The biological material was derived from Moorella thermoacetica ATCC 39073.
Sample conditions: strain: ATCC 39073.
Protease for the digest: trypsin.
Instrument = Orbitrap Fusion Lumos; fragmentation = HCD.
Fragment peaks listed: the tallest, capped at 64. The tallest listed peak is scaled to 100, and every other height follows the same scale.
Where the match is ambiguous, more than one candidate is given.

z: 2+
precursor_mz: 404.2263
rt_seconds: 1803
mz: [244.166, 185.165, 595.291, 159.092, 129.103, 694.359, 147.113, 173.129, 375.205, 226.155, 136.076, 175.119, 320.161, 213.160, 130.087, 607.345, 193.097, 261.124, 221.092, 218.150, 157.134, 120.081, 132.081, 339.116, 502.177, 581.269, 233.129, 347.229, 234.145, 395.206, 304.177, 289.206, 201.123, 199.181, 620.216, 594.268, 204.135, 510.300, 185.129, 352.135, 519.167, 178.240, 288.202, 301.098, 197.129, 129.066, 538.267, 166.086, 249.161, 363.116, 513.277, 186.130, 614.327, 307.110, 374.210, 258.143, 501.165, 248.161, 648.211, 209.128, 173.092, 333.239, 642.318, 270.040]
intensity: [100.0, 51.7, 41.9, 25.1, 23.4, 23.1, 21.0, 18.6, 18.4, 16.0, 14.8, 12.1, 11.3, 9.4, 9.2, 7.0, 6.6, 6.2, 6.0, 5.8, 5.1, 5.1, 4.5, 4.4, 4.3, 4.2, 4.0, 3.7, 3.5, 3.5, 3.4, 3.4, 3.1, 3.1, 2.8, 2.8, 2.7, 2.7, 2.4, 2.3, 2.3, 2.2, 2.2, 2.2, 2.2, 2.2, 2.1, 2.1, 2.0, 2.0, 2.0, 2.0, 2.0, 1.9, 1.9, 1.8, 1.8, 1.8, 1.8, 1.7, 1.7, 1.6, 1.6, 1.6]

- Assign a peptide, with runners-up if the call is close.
  - IVGYMPK	confident, 99%

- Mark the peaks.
  147.11 [y1]; 244.17 [y2]; 375.21 [y3]; 538.27 [y4]; 595.29 [y5]; 694.36 [y6]; 213.16 [b2]; 129.10 [y1-H2O]; 130.09 [y1-NH3]; 226.16 [y2-H2O]; 261.12 [y4-NH3^2]; 185.17 [a2]; 193.10 [internal GY-CO]; 221.09 [internal GY]; 320.16 [internal VGY]; 352.14 [internal GYM]; 136.08 [immonium Y]

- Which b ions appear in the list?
  b2.

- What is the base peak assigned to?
  m/z 244.166 is due to y2, that is, the last 2 residues (PK), charge 1+.

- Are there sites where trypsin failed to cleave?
  None present.

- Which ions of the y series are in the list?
  y1, y2, y3, y4, y5 and y6.